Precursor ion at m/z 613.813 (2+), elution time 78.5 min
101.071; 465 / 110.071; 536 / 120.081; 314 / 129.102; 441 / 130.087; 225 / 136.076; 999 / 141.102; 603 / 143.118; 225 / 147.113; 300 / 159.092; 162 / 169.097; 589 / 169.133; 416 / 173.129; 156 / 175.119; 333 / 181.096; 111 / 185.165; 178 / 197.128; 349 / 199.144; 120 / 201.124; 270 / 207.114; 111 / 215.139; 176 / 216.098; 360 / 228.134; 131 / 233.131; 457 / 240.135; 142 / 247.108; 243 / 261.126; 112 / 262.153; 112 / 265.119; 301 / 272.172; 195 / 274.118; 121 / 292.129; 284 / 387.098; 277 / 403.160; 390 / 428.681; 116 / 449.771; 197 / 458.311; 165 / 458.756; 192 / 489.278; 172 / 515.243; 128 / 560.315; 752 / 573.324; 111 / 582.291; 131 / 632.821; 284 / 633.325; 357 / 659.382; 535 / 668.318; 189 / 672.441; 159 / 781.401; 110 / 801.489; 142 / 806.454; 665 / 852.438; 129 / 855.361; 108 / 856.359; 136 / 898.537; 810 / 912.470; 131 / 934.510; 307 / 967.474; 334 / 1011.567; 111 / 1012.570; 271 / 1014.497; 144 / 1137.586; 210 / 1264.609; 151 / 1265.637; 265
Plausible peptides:
- EYQFVANISR - confident, 99%
PTMs: none | Theoretical neutral mass: 1225.6091 Da | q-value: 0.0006 | Order not shown by the fragments: E1-Y2, N7-I8
Fragment matches: 101.07: Imm-Q, 120.08: Imm-F, 136.08: Imm-Y, 175.12: y1, 262.15: y2, 265.12: a2, 403.16: b3-H2O, 458.76: y8-H2O^2, 489.28: y4, 560.32: y5, 659.38: y6, 806.45: y7, 934.51: y8

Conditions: The protease used was trypsin. Fragmentation | HCD.